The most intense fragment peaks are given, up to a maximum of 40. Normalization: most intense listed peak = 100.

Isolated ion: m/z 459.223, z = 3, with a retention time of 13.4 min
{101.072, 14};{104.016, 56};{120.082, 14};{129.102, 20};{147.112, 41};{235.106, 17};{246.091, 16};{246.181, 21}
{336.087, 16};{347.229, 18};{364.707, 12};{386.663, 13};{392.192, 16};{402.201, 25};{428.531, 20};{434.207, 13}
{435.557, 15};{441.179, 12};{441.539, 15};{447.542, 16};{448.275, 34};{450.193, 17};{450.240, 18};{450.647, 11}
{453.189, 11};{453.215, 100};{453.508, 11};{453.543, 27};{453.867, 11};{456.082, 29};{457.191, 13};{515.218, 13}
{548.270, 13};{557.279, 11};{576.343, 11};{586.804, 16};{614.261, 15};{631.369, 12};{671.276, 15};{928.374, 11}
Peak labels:
- 101.072: immonium Q
- 120.082: immonium F
- 129.102: y1-H2O
- 147.112: y1
- 235.106: a2
- 246.181: y2
- 347.229: y3
- 448.275: y4
- 453.215: p-H2O+++
- 453.543: p-NH3+++
- 457.191: b3
- 515.218: b8++
- 548.270: y9-H2O++
- 557.279: y9++
- 576.343: y5
- 671.276: b5
- 928.374: b7
Plausible peptides:
- DFH[Carbamidomethyl]VDEQTTVK, probability 60%
- DFHVD[Carbamidomethyl]EQTTVK, probability 5%
Positional isomers that this scan does not fully resolve.

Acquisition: The sample analysed here came from Homo sapiens. The proteins underwent trypsin digestion. Fragmentation | HCD.